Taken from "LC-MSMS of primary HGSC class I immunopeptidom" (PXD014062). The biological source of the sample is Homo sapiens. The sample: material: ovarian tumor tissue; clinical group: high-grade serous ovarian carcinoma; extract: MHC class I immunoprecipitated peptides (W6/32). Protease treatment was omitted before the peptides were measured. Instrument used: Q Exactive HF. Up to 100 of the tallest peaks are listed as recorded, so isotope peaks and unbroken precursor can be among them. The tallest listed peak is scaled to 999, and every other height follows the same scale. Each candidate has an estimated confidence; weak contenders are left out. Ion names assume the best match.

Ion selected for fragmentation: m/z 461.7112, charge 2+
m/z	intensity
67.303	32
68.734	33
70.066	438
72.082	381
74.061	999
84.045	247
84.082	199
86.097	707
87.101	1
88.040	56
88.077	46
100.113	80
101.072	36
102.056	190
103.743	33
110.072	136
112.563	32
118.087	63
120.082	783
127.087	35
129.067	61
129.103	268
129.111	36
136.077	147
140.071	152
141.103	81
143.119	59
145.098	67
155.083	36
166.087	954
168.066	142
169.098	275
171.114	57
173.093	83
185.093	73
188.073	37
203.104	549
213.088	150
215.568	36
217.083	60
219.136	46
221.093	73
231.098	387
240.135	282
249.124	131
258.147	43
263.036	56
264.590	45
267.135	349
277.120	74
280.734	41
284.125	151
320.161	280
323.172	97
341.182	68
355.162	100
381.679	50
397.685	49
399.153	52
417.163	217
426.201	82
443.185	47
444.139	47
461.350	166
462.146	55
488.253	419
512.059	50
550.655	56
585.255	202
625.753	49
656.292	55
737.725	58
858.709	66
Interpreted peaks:
| m/z | ion |
|---|---|
| 70.066 | immonium P |
| 74.061 | a1 |
| 84.045 | immonium E-18 |
| 88.040 | immonium D |
| 102.056 | immonium E |
| 120.082 | immonium F |
| 141.103 | int(PA-28) |
| 145.098 | int(AT-28) |
| 155.083 | int(AT-18) |
| 166.087 | y1 |
| 169.098 | int(PA) |
| 173.093 | int(AT) |
| 203.104 | a2 |
| 213.088 | b2-18 |
| 231.098 | b2 |
| 240.135 | int(PAA) |
| 249.124 | y2-18 |
| 267.135 | y2 |
| 284.125 | b3-18 |
| 320.161 | y3-18 |
| 341.182 | int(PAAT) |
| 355.162 | int(ADPA) |
| 399.153 | b4-18 |
| 417.163 | b4 |
| 488.253 | y5-18 |
| 585.255 | b6 |
| 656.292 | b7 |
Best match: TEADPAATF
Conf.: 0.99
Modified residues: none; Bonds covered: 5 of 8; Precursor neutral mass: 921.408 Da; Order not fixed by the main ion series: T1-E2, A3-D4, P5-A6